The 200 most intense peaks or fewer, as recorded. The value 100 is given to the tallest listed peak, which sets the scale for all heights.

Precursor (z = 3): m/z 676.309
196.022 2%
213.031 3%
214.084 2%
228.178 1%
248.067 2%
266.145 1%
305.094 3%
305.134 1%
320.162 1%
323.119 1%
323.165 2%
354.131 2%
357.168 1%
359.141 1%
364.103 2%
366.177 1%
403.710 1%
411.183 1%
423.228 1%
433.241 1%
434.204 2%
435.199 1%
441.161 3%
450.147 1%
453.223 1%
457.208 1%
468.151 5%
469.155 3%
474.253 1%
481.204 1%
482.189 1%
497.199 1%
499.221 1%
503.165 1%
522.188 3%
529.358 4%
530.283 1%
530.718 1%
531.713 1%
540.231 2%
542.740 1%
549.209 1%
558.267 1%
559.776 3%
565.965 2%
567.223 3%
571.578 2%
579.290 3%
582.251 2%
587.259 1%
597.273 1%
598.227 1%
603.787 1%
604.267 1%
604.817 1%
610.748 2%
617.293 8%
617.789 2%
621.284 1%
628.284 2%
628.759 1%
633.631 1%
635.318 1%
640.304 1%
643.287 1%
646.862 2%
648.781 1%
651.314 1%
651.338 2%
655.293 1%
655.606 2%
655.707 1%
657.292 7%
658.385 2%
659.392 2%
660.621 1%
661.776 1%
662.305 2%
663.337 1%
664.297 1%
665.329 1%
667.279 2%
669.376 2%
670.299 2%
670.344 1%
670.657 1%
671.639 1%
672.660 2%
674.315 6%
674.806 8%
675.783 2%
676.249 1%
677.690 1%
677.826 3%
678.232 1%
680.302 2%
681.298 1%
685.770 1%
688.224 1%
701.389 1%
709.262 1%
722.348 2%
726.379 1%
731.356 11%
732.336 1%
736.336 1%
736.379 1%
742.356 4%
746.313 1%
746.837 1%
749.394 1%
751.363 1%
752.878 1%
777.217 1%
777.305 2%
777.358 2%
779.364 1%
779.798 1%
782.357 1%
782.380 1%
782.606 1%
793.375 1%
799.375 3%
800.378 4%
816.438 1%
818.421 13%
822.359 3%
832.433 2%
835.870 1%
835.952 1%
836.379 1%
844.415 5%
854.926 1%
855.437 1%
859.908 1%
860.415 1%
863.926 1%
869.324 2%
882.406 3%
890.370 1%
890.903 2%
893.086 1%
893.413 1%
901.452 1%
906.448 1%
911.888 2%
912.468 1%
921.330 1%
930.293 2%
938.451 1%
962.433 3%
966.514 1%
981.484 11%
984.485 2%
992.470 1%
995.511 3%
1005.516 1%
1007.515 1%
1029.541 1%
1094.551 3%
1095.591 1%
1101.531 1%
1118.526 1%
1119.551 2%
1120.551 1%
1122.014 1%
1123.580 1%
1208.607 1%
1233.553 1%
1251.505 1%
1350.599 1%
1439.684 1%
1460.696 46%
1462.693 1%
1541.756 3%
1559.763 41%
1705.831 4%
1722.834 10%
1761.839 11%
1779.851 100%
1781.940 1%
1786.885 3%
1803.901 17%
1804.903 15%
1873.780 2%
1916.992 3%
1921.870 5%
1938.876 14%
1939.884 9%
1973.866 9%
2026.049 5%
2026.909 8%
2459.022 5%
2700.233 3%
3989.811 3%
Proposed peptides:
  SC[+57.0215]GYVLNDHYC[+57.0215]EQIIR (confidence 0.99)
Elemental formula: C86H131N25O28S2; Matched intensity: 48%; Bonds covered: 10 of 15
Fragment ions: 248.07 = b(2), 305.09 = b(3), 320.16 = int GYV, 450.15 = b(4)-H2O, 468.15 = b(4), 469.16 = b(4)+i, 549.21 = b(5)-H2O, 559.78 = y(8)^2, 567.22 = b(5), 617.29 = y(9)^2, 658.39 = y(5), 659.39 = y(5)+i, 662.31 = b(6)-H2O, 670.30 = precursor-H2O^3, 674.32 = y(10)^2, 680.30 = b(6), 722.35 = y(11)-NH3^2, 818.42 = y(6), 981.48 = y(7), 1101.53 = y(8)-NH3, 1118.53 = y(8), 1233.55 = y(9), 1460.70 = y(11), 1541.76 = y(12)-H2O, 1559.76 = y(12), 1705.83 = y(13)-NH3, 1722.83 = y(13), 1761.84 = y(14)-H2O, 1779.85 = y(14), 1921.87 = y(15)-H2O, 2026.91 = precursor

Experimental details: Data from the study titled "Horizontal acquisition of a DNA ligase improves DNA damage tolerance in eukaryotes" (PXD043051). The sample analysed here came from Adineta vaga. Conditions of this sample: material: whole animal soluble protein extract. Proteins were subjected to digestion with trypsin. What were the spectra measured on? timsTOF Pro.